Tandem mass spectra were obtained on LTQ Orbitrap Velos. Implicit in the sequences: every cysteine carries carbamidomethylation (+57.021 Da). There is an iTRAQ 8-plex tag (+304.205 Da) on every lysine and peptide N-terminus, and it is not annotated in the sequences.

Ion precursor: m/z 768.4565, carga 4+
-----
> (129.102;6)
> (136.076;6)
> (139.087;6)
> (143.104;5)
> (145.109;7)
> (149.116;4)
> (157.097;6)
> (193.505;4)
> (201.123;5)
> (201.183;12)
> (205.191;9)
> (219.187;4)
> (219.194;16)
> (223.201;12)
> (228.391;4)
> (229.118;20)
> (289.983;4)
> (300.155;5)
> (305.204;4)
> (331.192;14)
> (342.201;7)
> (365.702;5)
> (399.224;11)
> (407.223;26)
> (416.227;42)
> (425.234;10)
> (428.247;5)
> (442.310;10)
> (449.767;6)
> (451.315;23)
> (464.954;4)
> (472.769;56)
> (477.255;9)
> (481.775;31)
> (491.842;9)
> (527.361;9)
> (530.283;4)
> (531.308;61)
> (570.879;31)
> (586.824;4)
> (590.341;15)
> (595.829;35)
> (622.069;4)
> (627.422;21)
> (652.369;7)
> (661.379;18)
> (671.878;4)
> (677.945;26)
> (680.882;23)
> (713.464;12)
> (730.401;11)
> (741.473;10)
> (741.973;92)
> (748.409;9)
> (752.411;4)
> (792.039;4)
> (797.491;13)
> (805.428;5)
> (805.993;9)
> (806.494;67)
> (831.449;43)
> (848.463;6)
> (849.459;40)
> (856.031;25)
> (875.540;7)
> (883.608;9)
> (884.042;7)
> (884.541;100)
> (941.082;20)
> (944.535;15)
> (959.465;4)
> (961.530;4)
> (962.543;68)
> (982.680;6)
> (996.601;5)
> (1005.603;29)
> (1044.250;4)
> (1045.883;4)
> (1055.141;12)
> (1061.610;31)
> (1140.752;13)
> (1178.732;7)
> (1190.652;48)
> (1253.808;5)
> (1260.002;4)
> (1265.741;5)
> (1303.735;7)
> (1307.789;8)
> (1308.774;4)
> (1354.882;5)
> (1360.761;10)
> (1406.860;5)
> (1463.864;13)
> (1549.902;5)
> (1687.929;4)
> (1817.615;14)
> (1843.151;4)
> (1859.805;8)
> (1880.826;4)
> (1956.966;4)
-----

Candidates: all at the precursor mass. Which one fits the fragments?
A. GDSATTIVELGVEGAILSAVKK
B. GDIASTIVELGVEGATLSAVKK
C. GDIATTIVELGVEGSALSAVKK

B - GDIASTIVELGVEGATLSAVKK. Matching the b and y ions to the spectrum gives 11 for A, 29 for B and 13 for C.

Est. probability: 0.99
What each peak is: 451.315: y1, 883.608: y2, 442.310: y2^2, 982.680: y3, 491.842: y3^2, 527.361: y4^2, 1140.752: y5, 570.879: y5^2, 627.422: y6^2, 1354.882: y7, 677.945: y7^2, 713.464: y8^2, 741.973: y9^2, 806.494: y10^2, 856.031: y11^2, 884.541: y12^2, 941.082: y13^2, 1005.603: y14^2, 1055.141: y15^2, 477.255: b2, 590.341: b3, 661.379: b4, 748.409: b5, 849.459: b6, 962.543: b7, 1061.610: b8, 1190.652: b9, 1303.735: b10, 1360.761: b11, 797.491: y10-18^2, 875.540: y12-18^2, 996.601: y14-18^2, 730.401: b5-18, 831.449: b6-18, 944.535: b7-18, 129.102: internal-GV-28, 157.097: internal-GV, 201.123: internal-LS, 229.118: internal-DI, 300.155: internal-DIA, 342.201: internal-IVE, 399.224: internal-VELG